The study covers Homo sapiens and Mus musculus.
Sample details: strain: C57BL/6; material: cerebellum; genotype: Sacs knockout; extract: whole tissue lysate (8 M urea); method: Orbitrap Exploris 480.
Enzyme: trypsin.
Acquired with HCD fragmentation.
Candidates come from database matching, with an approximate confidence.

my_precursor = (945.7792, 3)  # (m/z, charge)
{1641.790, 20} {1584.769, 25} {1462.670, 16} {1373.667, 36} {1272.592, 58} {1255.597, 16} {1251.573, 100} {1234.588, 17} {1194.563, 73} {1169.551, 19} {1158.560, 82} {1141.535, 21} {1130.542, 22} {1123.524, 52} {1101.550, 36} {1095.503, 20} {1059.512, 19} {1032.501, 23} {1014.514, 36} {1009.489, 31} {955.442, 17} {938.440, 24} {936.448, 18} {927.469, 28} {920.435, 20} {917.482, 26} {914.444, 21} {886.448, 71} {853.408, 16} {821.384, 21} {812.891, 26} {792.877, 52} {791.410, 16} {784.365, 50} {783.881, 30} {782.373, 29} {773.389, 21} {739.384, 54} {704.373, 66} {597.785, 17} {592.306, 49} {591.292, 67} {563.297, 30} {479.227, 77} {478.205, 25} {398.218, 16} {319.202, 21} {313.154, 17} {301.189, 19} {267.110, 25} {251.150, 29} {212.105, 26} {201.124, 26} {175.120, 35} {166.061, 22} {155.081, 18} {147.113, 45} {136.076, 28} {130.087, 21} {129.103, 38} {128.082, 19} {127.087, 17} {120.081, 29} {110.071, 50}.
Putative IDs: {"HT[+27.9949]GPGILSM[+15.9949]ANAGPNTNGSQFFIC[+57.0215]TAK": "fair, 80%"}
Precursor neutral mass: 2834.316 Da
Matched peaks:
147.113: y1
319.202: y3
479.227: y4
592.306: y5
739.384: y6
886.448: y7
1014.514: y8
1101.550: y9
1158.560: y10
1272.592: y11
1373.667: y12
1584.769: y14
792.877: y14++
1641.790: y15
821.384: y15++
267.110: b2
478.205: b5
591.292: b6
704.373: b7
791.410: b8
938.440: b9
1009.489: b10
1123.524: b11
1194.563: b12
597.785: b12++
1251.573: b13
1462.670: b15
782.373: b16++
129.103: y1-H2O
130.087: y1-NH3
201.124: y2-NH3
301.189: y3-H2O
1141.535: y10-NH3
1255.597: y11-NH3
783.881: y14-H2O++
784.365: y14-NH3++
812.891: y15-NH3++
773.389: b8-H2O
920.435: b9-H2O
563.297: a6
127.087: internal-GP-CO
155.081: internal-GP
212.105: internal-PN
313.154: internal-PNT
110.071: imm H
120.081: imm F